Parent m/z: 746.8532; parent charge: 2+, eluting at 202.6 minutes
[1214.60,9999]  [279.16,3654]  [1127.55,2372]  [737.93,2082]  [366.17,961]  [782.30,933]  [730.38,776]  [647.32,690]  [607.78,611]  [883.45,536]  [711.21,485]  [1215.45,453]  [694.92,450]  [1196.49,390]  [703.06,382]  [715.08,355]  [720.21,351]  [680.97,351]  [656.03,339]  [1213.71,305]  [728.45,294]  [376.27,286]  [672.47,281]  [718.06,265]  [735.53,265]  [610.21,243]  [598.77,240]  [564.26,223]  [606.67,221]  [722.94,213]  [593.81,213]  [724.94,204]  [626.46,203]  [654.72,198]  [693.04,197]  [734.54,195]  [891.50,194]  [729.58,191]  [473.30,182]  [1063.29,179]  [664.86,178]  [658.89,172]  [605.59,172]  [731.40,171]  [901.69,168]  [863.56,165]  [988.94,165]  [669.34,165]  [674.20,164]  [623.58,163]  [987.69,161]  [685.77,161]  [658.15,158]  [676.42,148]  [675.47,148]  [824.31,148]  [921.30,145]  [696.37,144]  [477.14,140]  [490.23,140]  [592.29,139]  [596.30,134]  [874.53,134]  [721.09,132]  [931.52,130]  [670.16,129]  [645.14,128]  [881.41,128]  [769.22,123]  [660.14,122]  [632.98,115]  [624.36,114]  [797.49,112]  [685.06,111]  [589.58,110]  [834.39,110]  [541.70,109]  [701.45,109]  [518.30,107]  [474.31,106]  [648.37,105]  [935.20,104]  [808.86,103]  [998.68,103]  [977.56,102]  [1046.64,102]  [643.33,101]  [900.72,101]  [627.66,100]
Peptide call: [+229.1629]-YFEITDESPY, 99%
Modifications: a TMT 6/10/11-plex tag on the N-terminus
Formula: C67[13C]4H98N11[15N]O23
Precursor error: -3.6 ppm
Intensity explained: 59%
Backbone bonds with an ion: 4 of 9
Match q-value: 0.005
From protein: Coronin (Coro1c, A6J220)
Position in protein: 292-301
Species: Rattus norvegicus
Specificity: one end was not made by the enzyme
Identified fragments: y2 279.16, y3 366.17, y5 610.21, y6 711.21, b4 782.30, b5 883.45, b7 1127.55, b8 1214.60, b8-H2O 1196.49, precursor-H2O++ 737.93, b8 isotope 1215.45

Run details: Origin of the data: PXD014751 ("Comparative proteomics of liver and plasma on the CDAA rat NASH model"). Sample source (organism): Rattus norvegicus. The sample: strain: Han Wistar (RjHan:WI); time: 12 weeks on diet; diet: CDAA and CSAA animals mixed in one TMT plex. The digesting enzyme was trypsin. Mass spectrometer: Orbitrap Fusion Lumos. Fragmentation method: CID. Fragment masses are of low resolution, good to about 0.5 m/z.